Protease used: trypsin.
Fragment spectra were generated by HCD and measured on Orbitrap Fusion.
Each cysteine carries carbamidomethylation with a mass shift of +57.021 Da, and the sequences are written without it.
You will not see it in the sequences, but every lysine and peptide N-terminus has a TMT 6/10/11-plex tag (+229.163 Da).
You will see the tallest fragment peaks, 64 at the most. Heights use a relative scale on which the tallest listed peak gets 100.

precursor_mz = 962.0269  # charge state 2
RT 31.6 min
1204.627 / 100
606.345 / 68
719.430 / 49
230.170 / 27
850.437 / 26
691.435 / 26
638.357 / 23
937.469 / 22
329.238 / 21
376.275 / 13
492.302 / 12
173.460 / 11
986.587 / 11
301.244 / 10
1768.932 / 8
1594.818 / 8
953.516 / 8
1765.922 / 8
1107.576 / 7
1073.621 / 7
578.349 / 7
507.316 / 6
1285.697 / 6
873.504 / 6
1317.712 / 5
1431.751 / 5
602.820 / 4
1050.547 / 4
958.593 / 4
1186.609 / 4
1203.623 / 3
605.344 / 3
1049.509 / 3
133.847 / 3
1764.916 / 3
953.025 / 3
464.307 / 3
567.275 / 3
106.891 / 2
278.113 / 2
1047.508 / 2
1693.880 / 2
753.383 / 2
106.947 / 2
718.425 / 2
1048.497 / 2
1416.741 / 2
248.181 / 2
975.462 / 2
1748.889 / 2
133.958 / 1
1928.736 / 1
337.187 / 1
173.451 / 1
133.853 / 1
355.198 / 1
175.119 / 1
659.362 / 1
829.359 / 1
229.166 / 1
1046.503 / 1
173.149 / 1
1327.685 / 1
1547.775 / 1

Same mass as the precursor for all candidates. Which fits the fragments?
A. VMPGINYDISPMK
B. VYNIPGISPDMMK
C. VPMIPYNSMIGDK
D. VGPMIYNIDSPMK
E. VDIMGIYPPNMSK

Answer: B
How many b and y ions match? 6 for A, 24 for B, 4 for C, 6 for D and 4 for E.

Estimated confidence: 99%
Peak assignments:
ion	m/z
tag ion	230.170
internal-YN	278.113
a(1)	301.244
b(1)	329.238
internal-PGIS	355.198
y(1)	376.275
a(2)	464.307
b(2)	492.302
y(2)	507.316
internal-PGISPD	567.275
a(3)	578.349
y(9) 2+	602.820
b(3)	606.345
y(3)	638.357
y(10) 2+	659.362
a(4)	691.435
b(4)	719.430
y(4)	753.383
y(5)	850.437
b(6)	873.504
y(6)	937.469
precursor-H2O 2+	953.025
precursor-NH3 2+	953.516
a(7)	958.593
b(7)	986.587
y(7)	1050.547
b(8)	1073.621
y(8)	1107.576
y(9)-H2O	1186.609
y(9)	1204.627
b(10)	1285.697
y(10)	1317.712
b(11)	1416.741
y(11)	1431.751
b(12)	1547.775
y(12)	1594.818